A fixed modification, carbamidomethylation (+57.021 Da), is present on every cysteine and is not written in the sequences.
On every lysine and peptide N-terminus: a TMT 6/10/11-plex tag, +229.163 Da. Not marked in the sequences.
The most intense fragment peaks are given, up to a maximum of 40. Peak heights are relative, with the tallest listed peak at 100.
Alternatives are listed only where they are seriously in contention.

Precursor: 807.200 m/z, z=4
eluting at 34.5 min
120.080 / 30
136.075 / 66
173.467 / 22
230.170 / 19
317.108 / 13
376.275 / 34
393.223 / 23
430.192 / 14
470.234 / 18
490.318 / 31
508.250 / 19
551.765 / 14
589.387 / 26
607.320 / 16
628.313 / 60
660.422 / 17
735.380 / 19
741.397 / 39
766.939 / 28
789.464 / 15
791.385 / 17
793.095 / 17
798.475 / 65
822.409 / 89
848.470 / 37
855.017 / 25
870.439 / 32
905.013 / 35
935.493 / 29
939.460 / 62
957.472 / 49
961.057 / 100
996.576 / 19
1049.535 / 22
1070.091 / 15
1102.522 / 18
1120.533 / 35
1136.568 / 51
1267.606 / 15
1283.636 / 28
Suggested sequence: ELAKEFLENYLLTDEGLEAVNK
P(correct): 90%
Modified residues: only the fixed ones
Formula: C138[13C]12H240N29[15N]3O45
Bond coverage: 8 of 21
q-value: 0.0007
Fragment annotation:
120.080 / 30 (immonium F)
136.075 / 66 (immonium Y)
173.467 / 22 (?)
230.170 / 19 (cleaved tag)
317.108 / 13 (?)
376.275 / 34 (y1)
393.223 / 23 (?)
430.192 / 14 (?)
470.234 / 18 (?)
490.318 / 31 (y2)
508.250 / 19 (?)
551.765 / 14 (?)
589.387 / 26 (y3)
607.320 / 16 (?)
628.313 / 60 (?)
660.422 / 17 (y4)
735.380 / 19 (?)
741.397 / 39 (?)
766.939 / 28 (b9(2+))
789.464 / 15 (y5)
791.385 / 17 (?)
793.095 / 17 (?)
798.475 / 65 (?)
822.409 / 89 (?)
848.470 / 37 (b10(2+))
855.017 / 25 (?)
870.439 / 32 (?)
905.013 / 35 (b11(2+))
935.493 / 29 (?)
939.460 / 62 (?)
957.472 / 49 (?)
961.057 / 100 (?)
996.576 / 19 (?)
1049.535 / 22 (?)
1070.091 / 15 (?)
1102.522 / 18 (?)
1120.533 / 35 (?)
1136.568 / 51 (?)
1267.606 / 15 (?)
1283.636 / 28 (?)

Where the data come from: The sample comes from Thermochaetoides thermophila. Sample details: strain: CGMCC 3.17990; material: mycelium; medium: CCM medium; time: 3 days growth; temperature: 30, 50 and 55 °C mixed in one TMT set; fraction: 1. Peptides were generated by digestion with trypsin. Mass spectrometer: Q Exactive Plus. Fragmentation method: HCD.